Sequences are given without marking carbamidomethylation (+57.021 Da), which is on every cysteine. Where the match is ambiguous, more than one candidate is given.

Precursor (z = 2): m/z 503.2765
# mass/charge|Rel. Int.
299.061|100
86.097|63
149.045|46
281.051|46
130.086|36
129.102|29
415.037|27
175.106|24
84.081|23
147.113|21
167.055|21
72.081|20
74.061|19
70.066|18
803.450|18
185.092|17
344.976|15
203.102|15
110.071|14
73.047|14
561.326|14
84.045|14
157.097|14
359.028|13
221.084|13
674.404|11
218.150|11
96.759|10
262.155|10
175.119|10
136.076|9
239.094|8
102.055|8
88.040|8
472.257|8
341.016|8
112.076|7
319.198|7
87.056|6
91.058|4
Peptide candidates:
- TTEIIETAK (prob. 99%)
Modified residues: none; Precursor error: -0.5 ppm; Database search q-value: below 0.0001; Source protein: protein-serine/threonine phosphatase (TRIADDRAFT_3271, B3S1B5); Precursor neutral mass: 1004.538 Da
Interpreted peaks: 147.113: y1 +K | 218.150: y2 +A | 319.198: y3 +T | 561.326: y5 +IE | 674.404: y6 +I | 803.450: y7 +E | 203.102: b2 +TT | 129.102: y1-H2O | 130.086: y1-NH3 | 185.092: b2-H2O | 74.061: a1 | 175.106: a2 | 84.045: imm. E-H2O | 84.081: imm. K-NH3 | 86.097: imm. L/I | 102.055: imm. E

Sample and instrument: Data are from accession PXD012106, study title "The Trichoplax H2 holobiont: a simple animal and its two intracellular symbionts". Sample organism: Trichoplax sp. H2. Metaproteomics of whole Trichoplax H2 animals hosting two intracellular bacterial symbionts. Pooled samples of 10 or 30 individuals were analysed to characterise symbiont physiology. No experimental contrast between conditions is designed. The digestion used trypsin. Tandem mass spectra were obtained on Q Exactive by means of HCD fragmentation.